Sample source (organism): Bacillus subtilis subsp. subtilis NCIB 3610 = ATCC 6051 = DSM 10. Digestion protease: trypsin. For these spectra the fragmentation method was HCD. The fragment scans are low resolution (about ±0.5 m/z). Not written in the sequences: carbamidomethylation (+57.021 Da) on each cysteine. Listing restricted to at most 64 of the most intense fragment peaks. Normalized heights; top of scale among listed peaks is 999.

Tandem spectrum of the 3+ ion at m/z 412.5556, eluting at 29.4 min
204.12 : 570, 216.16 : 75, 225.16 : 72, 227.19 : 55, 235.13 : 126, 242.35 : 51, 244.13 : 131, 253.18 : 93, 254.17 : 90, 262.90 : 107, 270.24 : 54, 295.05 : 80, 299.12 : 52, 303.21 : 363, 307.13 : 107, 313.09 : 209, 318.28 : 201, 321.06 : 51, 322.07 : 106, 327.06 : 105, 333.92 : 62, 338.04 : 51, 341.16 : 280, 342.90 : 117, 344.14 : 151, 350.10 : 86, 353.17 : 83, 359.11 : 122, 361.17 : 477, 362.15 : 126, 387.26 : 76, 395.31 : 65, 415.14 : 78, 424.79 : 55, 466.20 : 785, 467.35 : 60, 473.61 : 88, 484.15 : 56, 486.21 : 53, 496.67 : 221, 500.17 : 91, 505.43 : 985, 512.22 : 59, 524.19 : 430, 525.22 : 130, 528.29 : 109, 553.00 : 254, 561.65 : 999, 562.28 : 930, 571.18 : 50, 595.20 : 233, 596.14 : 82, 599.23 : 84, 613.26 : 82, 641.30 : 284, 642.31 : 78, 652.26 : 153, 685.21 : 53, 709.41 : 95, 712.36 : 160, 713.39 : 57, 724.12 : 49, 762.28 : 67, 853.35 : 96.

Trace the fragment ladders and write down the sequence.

From precursor m/z 412.5556 and charge 3+, the neutral mass comes to 1234.645 Da.

y-ion ladder, read starting at the C-terminus, from H2O plus a proton (19.018):
y2 361.17: +342.15 = tentatively R + W, order unknown
y3 524.19: +163.02 = Y
y4 595.20: +71.01 = A
y6 853.35: +258.15 = a gap consistent with E + E
Step from the final y ion to the whole peptide (MH+): 382.30 = unidentified residues

b series (read from the N-terminus; start 1.007, a proton):
b2 227.19: +226.18 = tentatively E + P, or L/I + L/I, order unknown
b4 512.22: +285.03 = tentatively E + R, or V + W, order unknown
b5 641.30: +129.08 = E
b6 712.36: +71.06 = A
Between the last b ion and the whole peptide (MH+ - H2O): 505.28 = unidentified residues

The complement of y 853.35 lies 156.12 from b 227.19: R
The complement of y 853.35 lies 128.91 from b 512.22: E

These singly charged ions give only part of the sequence: (226.18 Da)REEAY(342.15 Da).

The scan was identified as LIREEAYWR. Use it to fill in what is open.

Gap 226.18 -> LI (226.168)
Gap 342.15 -> WR (342.180)
Whole peptide: calculated 1234.646 Da, measured 1234.645.

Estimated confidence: 99%
Fragment annotation: b2 (227.19); b5^2 (321.06); y2-NH3 (344.14); y2 (361.17); y2 M+1 (362.15); y7^2 (505.43); b4 (512.22); y3 (524.19); y3 M+1 (525.22); y8^2 (561.65); y4 (595.20); y4 M+1 (596.14); b5 (641.30); b5 M+1 (642.31); b6 (712.36); b6 M+1 (713.39); y6 (853.35)